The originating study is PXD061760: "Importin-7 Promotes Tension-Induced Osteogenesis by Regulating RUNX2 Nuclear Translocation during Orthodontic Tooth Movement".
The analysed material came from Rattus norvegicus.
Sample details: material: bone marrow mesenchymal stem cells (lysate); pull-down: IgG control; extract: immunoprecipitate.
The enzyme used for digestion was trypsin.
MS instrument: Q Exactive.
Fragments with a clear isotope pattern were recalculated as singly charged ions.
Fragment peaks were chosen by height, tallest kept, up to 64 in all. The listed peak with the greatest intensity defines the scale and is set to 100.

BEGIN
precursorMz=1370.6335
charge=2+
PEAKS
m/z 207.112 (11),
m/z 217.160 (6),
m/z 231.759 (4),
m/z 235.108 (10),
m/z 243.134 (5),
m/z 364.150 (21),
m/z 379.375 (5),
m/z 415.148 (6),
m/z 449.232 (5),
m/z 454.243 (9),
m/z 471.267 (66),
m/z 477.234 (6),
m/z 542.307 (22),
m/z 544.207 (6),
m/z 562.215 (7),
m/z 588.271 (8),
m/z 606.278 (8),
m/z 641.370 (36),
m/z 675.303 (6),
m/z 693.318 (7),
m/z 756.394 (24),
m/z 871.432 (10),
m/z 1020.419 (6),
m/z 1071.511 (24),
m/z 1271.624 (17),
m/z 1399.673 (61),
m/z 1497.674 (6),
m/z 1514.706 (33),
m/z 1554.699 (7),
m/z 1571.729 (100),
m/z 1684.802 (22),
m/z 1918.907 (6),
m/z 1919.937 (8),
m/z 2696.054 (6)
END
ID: SFELESESFIGN(deam)GASIAEDDVAPAQR
Match probability: 99%
Mass error: +0.5 ppm
Share of listed intensity explained: 90%
Bonds covered: 17 of 25
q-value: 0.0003
Protein: LIM domain and actin-binding protein 1 (Lima1, F1LR10)
Measured neutral mass: 2739.252 Da
Marked peaks: [(1571.729, "y16"), (471.267, "y4"), (1399.673, "y14"), (641.370, "y6"), (1514.706, "y15"), (1071.511, "y10"), (756.394, "y7"), (542.307, "y5"), (1684.802, "y17"), (364.150, "b3"), (1271.624, "y12"), (207.112, "a2"), (235.108, "b2"), (871.432, "y8"), (454.243, "y4-NH3"), (606.278, "b5"), (588.271, "b5-H2O"), (1554.699, "y16-NH3"), (693.318, "b6"), (1497.674, "y15-NH3"), (477.234, "b4"), (675.303, "b6-H2O"), (1918.907, "y19"), (243.134, "int EL")]